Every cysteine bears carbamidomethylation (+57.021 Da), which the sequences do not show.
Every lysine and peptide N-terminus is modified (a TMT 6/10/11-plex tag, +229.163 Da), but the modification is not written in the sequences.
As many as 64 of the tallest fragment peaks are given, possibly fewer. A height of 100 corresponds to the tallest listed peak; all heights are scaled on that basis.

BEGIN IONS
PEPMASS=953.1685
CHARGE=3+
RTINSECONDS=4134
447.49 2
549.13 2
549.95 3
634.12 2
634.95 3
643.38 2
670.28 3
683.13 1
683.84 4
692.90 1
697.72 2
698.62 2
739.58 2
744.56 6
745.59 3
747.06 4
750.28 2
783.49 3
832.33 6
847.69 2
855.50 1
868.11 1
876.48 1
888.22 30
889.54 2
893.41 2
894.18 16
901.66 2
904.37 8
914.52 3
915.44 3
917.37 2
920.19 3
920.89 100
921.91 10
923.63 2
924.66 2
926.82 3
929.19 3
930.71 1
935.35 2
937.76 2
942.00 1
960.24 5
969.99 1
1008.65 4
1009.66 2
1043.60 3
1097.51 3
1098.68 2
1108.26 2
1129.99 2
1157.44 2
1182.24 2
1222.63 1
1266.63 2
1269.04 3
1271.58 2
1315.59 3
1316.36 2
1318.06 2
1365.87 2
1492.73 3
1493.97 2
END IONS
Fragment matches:
- 744.56: y5
- 832.33: y11 2+
- 1492.73: b10
- 1008.65: b13-H3PO4 2+
- 1157.44: b16-H3PO4 2+
- 920.89: precursor-H3PO4 3+
- 745.59: y5 13C
Rank 1: SPGEAKS[+79.9663]PAEPKS[+79.9663]PAEAK
Chance of being right: 85%
Not ruled out: S[+79.9663]PGEAKSPAEPKS[+79.9663]PAEAK, 10%
Positional isomers that this scan does not fully resolve.
PTMs: phosphorylation on S7 and phosphorylation on S13
Calculated mass: 2856.4847 Da
Error: -0.4 ppm
From protein: Neurofilament heavy polypeptide (Nefh, P19246)
Precursor neutral mass: 2856.484 Da

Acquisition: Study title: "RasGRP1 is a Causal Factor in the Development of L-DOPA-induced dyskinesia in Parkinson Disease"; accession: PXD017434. Material from Mus musculus was analysed. Sample details: material: striatum; treatment: L-DOPA; extract: phosphopeptide enrichment (Fe-NTA). The digest was prepared with trypsin. Tandem mass spectra were obtained on Orbitrap Fusion by means of CID fragmentation. MS2 resolution: low (0.5 m/z tolerance).